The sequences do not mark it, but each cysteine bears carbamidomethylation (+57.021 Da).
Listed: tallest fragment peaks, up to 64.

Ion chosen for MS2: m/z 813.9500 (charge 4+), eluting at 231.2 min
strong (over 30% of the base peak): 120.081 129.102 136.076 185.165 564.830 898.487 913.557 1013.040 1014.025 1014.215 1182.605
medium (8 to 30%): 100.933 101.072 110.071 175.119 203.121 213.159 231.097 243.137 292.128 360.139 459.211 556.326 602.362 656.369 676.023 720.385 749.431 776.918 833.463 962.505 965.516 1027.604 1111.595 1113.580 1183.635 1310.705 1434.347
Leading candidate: VLFVRNLANTVTEEILEKAFSQFGKLER picked at isotope +1 - fairly confident
PTMs: none
Monoisotopic mass: 3250.7714 Da
Share of listed intensity explained: 69%
Backbone bonds with an ion: 15 of 27
Protein: Heterogeneous nuclear ribonucleoprotein Q (SYNCRIP, O60506)
Taxon: Homo sapiens
Neutral mass: 3251.771 Da (M+1 peak)
Peak labels: 101.072 (Imm-Q), 120.081 (Imm-F), 175.119 (y1), 185.165 (a2), 213.159 (b2), 231.097 (internal TE), 360.139 (internal TEE), 459.211 (internal VTEE), 556.326 (b10-NH3^2), 564.830 (b10^2), 602.362 (y5), 656.369 (b12-NH3^2), 720.385 (y12^2), 749.431 (y6), 776.918 (y13^2), 833.463 (y14^2), 898.487 (b16-NH3^2), 913.557 (b8), 962.505 (y16^2), 1013.040 (y17^2), 1027.604 (b9), 1111.595 (y9), 1182.605 (y10), 1310.705 (y11)

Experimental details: The analysed material came from Homo sapiens. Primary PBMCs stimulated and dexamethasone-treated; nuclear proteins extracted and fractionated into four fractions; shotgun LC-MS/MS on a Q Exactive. Experimental condition: material: peripheral blood mononuclear cells; treatment: inflammatory stimulation plus dexamethasone; extract: nuclear proteins; method: Q Exactive LC-MS/MS. Proteins were subjected to digestion with trypsin. Note that fragmentation was by HCD.